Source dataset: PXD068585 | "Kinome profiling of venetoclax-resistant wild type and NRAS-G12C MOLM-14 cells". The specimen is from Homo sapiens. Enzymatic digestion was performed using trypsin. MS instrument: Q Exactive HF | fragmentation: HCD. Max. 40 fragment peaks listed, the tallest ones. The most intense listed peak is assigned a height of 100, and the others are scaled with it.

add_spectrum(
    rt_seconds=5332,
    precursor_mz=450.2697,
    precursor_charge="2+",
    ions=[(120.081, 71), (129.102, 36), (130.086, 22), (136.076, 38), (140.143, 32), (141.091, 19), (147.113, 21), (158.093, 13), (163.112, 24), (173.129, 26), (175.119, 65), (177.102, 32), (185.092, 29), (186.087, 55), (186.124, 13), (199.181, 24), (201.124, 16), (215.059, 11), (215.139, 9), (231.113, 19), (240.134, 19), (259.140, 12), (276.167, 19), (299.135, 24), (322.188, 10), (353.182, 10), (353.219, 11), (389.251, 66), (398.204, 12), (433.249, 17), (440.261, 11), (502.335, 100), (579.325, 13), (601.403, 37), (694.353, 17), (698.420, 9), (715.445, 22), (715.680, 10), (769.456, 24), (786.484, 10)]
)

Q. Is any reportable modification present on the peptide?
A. Yes, the following: acetylation on the N-terminus.

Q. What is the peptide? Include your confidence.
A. [+42.0106]-AANVLITR (high)

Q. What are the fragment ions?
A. y(1) = 175.119 | y(2) = 276.167 | y(3) = 389.251 | y(4) = 502.335 | y(5) = 601.403 | y(6) = 715.445 | y(7) = 786.484 | b(2) = 185.092 | b(3) = 299.135 | b(4) = 398.204 | y(1)-NH3 = 158.093 | y(2)-NH3 = 259.140 | y(6)-NH3 = 698.420 | y(7)-NH3 = 769.456 | internal AN = 186.087 | internal IT = 215.139

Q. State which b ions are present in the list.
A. b2, b3 and b4.

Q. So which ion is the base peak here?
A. The ion y(4) gives the peak at m/z 502.335; it corresponds to the last 4 residues (LITR), charge 1+.

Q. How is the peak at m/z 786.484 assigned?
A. The identity of the m/z 786.484 peak is y(7): the last 7 residues (ANVLITR), charge 1+.

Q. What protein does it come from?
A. Cyclin-dependent kinase 9 (CDK9, P50750), residues 152 to 159.